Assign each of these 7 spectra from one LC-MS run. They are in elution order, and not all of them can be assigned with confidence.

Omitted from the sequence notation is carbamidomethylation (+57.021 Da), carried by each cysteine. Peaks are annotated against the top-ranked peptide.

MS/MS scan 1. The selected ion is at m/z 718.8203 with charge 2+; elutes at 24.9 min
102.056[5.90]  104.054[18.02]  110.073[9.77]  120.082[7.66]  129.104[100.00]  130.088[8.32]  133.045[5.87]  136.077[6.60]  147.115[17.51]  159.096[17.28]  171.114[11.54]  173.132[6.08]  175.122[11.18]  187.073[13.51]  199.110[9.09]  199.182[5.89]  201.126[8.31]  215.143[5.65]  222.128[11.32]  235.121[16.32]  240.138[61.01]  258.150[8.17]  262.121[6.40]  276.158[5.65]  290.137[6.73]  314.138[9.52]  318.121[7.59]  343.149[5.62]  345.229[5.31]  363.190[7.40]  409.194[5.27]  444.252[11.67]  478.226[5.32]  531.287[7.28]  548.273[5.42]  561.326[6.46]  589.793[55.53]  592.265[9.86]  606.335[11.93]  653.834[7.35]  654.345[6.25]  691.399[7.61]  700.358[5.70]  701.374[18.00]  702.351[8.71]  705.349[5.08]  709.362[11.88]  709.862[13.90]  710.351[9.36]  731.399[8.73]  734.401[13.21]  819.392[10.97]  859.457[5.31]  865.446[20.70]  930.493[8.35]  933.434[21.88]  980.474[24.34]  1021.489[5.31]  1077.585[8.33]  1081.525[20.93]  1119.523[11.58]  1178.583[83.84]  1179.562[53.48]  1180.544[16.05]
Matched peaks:
147.115: y1 +K
276.158: y2 +E
363.190: y3 +S
478.226: y4 +D
592.265: y5 +N
705.349: y6 +L
819.392: y7 +N
933.434: y8 +N
1119.523: y9 +W
187.073: b2 +GE
318.121: b3 +M
129.104: y1-H2O
130.088: y1-NH3
258.150: y2-H2O
102.056: immonium E
104.054: immonium M
159.096: immonium W
Putative peptide: GEMWNNLNDSEK 90%
Precursor error: +15.5 ppm; Matched intensity: 29%

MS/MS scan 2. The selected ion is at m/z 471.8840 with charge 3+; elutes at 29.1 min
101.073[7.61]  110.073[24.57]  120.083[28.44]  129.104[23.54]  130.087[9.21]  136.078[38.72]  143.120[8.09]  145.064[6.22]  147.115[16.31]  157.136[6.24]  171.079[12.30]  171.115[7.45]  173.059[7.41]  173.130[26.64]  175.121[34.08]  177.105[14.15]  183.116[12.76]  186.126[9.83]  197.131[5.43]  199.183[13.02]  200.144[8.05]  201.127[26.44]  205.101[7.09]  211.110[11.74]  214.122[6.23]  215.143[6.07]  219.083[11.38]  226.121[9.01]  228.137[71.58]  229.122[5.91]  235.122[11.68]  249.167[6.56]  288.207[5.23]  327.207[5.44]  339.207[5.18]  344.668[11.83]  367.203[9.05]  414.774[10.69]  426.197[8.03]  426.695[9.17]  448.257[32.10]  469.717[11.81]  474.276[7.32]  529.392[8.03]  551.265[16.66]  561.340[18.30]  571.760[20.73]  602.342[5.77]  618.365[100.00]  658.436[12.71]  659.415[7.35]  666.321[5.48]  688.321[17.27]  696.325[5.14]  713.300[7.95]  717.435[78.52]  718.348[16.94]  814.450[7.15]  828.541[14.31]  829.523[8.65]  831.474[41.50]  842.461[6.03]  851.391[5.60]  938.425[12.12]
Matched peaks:
175.121: y1 +R
551.265: y4 +NFD
688.321: y5 +H
344.668: y5++
851.391: y6 +Y
426.197: y6++
938.425: y7 +S
469.717: y7++
571.760: y9++ +GF
173.059: b2 +DG
145.064: a2
214.122: GVG internal
110.073: immonium H
120.083: immonium F
136.078: immonium Y
Putative peptide: DGVGFSYHNFDR 99%
Precursor error: +13.6 ppm; Matched intensity: 24%

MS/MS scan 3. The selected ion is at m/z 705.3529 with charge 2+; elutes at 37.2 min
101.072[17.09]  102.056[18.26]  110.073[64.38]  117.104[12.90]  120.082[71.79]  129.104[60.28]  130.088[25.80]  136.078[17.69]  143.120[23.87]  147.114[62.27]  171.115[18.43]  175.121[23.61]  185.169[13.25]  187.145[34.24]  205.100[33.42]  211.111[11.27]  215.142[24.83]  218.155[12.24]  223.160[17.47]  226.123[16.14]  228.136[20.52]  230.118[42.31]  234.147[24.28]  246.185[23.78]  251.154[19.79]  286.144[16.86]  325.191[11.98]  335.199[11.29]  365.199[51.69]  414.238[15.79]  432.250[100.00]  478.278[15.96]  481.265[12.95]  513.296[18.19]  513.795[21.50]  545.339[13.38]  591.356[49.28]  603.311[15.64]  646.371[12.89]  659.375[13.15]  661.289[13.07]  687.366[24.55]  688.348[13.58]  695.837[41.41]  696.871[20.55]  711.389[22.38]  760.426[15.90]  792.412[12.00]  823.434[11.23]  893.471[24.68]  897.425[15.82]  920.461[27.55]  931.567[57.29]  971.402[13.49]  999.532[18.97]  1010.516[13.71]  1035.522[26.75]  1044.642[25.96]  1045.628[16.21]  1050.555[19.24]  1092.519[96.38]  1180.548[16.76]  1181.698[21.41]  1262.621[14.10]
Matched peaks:
147.114: y1 +K
234.147: y2 +S
335.199: y3 +T
432.250: y4 +P
545.339: y5 +L
659.375: y6 +N
760.426: y7 +T
920.461: y8 +C
1092.519: y10 +GD
603.311: y11++ +I
1262.621: y12 +G
205.100: b2 +FG
129.104: y1-H2O
130.088: y1-NH3
414.238: y4-H2O
228.136: GIG internal
286.144: IGD internal
325.191: NLP internal
120.082: immonium F
Putative peptide: FGIGDCTNLPTSK 99%
Precursor error: +18.1 ppm; Matched intensity: 39%

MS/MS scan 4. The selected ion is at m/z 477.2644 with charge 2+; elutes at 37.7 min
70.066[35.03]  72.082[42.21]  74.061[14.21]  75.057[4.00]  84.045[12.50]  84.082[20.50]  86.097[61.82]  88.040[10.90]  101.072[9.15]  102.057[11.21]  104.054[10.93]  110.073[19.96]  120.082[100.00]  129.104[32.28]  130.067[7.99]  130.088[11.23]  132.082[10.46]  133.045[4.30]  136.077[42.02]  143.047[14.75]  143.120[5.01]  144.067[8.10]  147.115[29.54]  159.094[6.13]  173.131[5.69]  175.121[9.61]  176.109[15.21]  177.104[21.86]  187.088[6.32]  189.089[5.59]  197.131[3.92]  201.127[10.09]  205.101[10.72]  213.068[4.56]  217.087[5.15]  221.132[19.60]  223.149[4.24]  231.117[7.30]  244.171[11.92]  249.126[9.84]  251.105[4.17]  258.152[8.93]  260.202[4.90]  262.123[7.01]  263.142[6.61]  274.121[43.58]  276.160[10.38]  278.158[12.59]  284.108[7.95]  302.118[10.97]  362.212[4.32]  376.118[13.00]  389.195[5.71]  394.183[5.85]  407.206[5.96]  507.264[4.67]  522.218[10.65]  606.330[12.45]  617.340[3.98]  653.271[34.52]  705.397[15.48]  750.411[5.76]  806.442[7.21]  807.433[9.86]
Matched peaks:
147.115: y1 +K
244.171: y2 +P
606.330: y5 +TFN
705.397: y6 +V
806.442: y7 +T
249.126: b2 +FT
129.104: y1-H2O
130.088: y1-NH3
231.117: b2-H2O
221.132: a2
70.066: immonium P
72.082: immonium V
74.061: immonium T
84.082: immonium K-NH3
120.082: immonium F
Putative peptide: FTVTFNPK 70%

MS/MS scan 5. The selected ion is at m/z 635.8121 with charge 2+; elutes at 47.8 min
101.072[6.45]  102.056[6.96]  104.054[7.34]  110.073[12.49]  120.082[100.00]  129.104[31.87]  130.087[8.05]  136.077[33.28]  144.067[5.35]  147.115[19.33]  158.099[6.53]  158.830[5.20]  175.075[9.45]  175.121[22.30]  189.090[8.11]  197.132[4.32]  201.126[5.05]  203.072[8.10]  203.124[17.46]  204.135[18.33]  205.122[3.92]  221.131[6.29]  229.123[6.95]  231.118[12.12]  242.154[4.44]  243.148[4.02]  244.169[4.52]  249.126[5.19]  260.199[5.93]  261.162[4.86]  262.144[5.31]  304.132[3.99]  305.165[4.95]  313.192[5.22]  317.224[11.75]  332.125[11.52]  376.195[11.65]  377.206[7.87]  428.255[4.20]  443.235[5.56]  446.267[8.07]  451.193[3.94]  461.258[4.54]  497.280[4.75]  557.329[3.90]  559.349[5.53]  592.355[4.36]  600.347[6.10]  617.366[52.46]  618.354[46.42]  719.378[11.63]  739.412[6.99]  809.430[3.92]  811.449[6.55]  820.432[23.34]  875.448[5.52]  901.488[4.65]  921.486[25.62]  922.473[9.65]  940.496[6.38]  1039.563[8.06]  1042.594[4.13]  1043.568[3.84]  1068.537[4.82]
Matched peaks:
147.115: y1 +K
204.135: y2 +G
317.224: y3 +L
446.267: y4 +E
559.349: y5 +I
719.378: y6 +C
820.432: y7 +T
921.486: y8 +T
1068.537: y9 +F
203.072: b2 +DS
451.193: b4 +FT
129.104: y1-H2O
130.087: y1-NH3
428.255: y4-H2O
332.125: b3-H2O
175.075: a2
102.056: immonium E
120.082: immonium F
Putative peptide: DSFTTCIELGK 99%
Precursor error: +14.6 ppm; Matched intensity: 43%

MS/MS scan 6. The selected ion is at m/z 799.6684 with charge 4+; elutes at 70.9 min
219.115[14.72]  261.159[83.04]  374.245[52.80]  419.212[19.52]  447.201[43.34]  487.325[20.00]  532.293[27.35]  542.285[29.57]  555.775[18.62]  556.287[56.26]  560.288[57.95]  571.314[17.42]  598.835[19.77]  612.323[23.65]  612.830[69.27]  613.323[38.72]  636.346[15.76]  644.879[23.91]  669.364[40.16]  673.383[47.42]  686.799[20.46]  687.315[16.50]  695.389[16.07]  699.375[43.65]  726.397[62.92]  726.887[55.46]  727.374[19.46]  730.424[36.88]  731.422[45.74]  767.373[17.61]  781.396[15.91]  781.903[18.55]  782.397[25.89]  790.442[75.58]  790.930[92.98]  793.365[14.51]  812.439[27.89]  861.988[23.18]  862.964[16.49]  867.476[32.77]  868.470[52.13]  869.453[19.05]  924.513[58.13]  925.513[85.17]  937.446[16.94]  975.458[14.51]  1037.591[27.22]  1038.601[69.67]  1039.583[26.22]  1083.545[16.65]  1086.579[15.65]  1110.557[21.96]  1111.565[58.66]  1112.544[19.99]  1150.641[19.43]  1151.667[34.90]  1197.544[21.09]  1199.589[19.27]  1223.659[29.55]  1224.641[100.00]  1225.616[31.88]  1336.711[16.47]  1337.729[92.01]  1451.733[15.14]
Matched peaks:
699.375: y7
812.439: y15++
861.988: y16++ +V
781.903: y28++++
219.115: b2 +AF
1197.544: b11
1199.589: b21++
1225.616: y23-H2O++
781.396: b7-H2O
Putative peptide: AFLMQHAPAN[Deamidated]DYLVTSHIHLHVPEGATPK 50%; alternatively AFLMQ[Deamidated]HAPANDYLVTSHIHLHVPEGATPK 5%

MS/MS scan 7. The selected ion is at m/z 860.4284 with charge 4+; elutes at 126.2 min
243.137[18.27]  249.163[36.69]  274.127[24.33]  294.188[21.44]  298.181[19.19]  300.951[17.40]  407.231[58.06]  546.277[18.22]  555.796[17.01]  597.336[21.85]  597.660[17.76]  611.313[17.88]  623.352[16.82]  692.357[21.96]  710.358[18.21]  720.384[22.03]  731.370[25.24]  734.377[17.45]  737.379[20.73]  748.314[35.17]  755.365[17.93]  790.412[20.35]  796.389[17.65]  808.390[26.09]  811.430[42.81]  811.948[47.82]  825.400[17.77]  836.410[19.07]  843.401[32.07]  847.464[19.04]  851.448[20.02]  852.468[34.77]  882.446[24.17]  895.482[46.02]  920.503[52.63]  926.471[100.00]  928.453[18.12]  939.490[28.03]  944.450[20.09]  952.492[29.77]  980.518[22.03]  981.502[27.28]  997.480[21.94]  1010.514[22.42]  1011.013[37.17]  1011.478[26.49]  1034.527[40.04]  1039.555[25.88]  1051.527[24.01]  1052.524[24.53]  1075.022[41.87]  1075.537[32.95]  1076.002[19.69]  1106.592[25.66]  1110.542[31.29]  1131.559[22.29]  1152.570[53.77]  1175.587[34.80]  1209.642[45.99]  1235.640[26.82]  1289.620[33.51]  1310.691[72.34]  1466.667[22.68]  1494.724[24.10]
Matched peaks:
692.357: y6
926.471: y8 +PH
1039.555: y9 +L
790.412: y14++
895.482: y16++ +PL
597.336: y16+++
1010.514: y18++ +DD
1075.022: y19++ +E
1131.559: y20++ +I
1011.013: y18++ iso1
Putative peptide: MEDGSLDITQSIEDDPLLDAQLLPHHSLQAH 90%
Precursor error: +12.7 ppm; Matched intensity: 19%

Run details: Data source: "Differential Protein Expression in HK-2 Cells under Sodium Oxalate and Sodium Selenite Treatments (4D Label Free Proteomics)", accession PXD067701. Organism of origin: Homo sapiens. Sample conditions: strain: HK-2; material: cells; treatment: sodium oxalate. Enzyme: trypsin. Note that the data were acquired on Q Exactive with HCD fragmentation.